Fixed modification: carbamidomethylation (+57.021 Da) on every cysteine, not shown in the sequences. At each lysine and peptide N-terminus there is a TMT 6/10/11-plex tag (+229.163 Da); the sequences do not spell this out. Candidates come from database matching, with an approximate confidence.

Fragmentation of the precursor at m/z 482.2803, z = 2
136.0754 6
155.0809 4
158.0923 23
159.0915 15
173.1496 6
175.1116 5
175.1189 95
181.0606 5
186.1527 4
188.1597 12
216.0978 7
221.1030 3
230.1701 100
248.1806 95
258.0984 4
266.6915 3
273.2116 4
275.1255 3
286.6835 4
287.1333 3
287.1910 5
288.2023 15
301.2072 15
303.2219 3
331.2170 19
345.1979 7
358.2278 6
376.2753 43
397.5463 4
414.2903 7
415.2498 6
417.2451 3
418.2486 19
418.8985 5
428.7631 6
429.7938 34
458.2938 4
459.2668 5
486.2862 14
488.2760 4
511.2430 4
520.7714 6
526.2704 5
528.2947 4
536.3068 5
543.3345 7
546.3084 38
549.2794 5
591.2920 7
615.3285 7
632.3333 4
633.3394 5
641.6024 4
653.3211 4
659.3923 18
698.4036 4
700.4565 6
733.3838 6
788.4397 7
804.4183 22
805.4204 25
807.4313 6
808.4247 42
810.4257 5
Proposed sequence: TSAGSRR
Confidence: moderate, 65%
Not ruled out: TGSAELR as its M+1 isotope - very low, 15%
Neutral mass: 962.546 Da
Interpreted peaks, assuming the first:
136.0754 6 unassigned
155.0809 4 unassigned
158.0923 23 y1-NH3
159.0915 15 unassigned
173.1496 6 unassigned
175.1116 5 unassigned
175.1189 95 y1
181.0606 5 unassigned
186.1527 4 unassigned
188.1597 12 unassigned
216.0978 7 internal SAG
221.1030 3 unassigned
230.1701 100 whole tag
248.1806 95 unassigned
258.0984 4 unassigned
266.6915 3 unassigned
273.2116 4 unassigned
275.1255 3 unassigned
286.6835 4 unassigned
287.1333 3 unassigned
287.1910 5 unassigned
288.2023 15 unassigned
301.2072 15 unassigned
303.2219 3 a1
331.2170 19 b1
345.1979 7 unassigned
358.2278 6 unassigned
376.2753 43 unassigned
397.5463 4 unassigned
414.2903 7 unassigned
415.2498 6 unassigned
417.2451 3 unassigned
418.2486 19 b2
418.8985 5 unassigned
428.7631 6 unassigned
429.7938 34 unassigned
458.2938 4 unassigned
459.2668 5 unassigned
486.2862 14 unassigned
488.2760 4 unassigned
511.2430 4 unassigned
520.7714 6 unassigned
526.2704 5 unassigned
528.2947 4 b4-H2O
536.3068 5 unassigned
543.3345 7 unassigned
546.3084 38 b4
549.2794 5 unassigned
591.2920 7 unassigned
615.3285 7 b5-H2O
632.3333 4 unassigned
633.3394 5 b5
641.6024 4 unassigned
653.3211 4 unassigned
659.3923 18 unassigned
698.4036 4 unassigned
700.4565 6 unassigned
733.3838 6 unassigned
788.4397 7 unassigned
804.4183 22 unassigned
805.4204 25 unassigned
807.4313 6 unassigned
808.4247 42 unassigned
810.4257 5 unassigned

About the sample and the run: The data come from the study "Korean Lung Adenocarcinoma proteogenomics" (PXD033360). The sample was obtained from Homo sapiens. Sample details: material: lung tissue; clinical group: never-smoker lung adenocarcinoma without EGFR or ALK alteration; extract: tryptic peptides, high-pH reversed-phase fraction, global proteome; fraction: 18. Proteolysis: trypsin. For these measurements the instrument was Q Exactive and fragmentation was done by HCD.